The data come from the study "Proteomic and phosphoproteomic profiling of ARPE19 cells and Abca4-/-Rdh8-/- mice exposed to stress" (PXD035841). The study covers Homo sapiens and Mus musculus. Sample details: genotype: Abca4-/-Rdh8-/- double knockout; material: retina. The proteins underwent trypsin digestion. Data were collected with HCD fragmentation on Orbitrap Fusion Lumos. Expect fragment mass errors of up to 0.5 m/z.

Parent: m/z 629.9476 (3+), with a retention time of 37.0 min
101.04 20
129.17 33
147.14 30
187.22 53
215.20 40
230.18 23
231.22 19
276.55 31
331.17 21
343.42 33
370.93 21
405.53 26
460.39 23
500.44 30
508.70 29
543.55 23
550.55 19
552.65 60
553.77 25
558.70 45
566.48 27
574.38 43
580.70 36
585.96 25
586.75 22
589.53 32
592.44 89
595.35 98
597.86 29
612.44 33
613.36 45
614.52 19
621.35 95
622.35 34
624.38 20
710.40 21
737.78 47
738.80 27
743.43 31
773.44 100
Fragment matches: nothing assigned
Peptide candidates: unidentified
Neutral mass: 1886.821 Da